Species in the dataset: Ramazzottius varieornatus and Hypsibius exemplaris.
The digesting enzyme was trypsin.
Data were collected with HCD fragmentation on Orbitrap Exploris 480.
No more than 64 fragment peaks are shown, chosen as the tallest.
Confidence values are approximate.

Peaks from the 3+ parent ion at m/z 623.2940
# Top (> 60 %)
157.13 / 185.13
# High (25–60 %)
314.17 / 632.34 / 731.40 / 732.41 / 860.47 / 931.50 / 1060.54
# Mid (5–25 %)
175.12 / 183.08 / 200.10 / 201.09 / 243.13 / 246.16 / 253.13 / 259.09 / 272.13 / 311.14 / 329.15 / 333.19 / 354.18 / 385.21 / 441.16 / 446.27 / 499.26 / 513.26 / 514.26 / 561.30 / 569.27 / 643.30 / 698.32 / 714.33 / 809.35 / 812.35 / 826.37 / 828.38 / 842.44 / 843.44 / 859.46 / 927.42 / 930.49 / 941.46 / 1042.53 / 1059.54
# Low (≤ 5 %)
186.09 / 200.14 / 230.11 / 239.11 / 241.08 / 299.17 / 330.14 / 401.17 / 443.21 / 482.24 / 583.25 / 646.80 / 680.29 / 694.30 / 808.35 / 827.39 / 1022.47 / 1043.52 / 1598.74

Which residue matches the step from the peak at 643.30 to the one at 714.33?
With a residue mass of 71.04, alanine (A) matches the gap of 71.03.

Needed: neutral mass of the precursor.
It is 1866.860 Da, since (m/z − 1.00728) × 3 gives that value.

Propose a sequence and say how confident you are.
ALEEAEANLTQESQTHP
Conf.: confident, 99%

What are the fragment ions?
157.13 → a2
183.08 → EA-H2O internal
185.13 → b2
186.09 → AN internal
201.09 → EA internal
230.11 → TQ internal
239.11 → TH internal
241.08 → EE-H2O internal
243.13 → LE internal
253.13 → y2
259.09 → EE internal
272.13 → AEA internal
299.17 → ANL internal
314.17 → b3
354.18 → y3
443.21 → b4
482.24 → y4
514.26 → b5
569.27 → y5
643.30 → b6
680.29 → y6-H2O
698.32 → y6
714.33 → b7
809.35 → y7-NH3
826.37 → y7
828.38 → b8
927.42 → y8
941.46 → b9
1598.74 → b15-NH3

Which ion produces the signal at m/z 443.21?
m/z 443.21 is due to b4, that is, the first 4 residues (ALEE), charge 1+.

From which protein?
Uncharacterized protein (BV898_18604, A0A9X6NPF5, Hypsibius exemplaris), residues 53 to 69.

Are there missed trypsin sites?
None were missed.

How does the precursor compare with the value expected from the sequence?
m/z calculated: 623.2938. Resulting error: +0.3 ppm.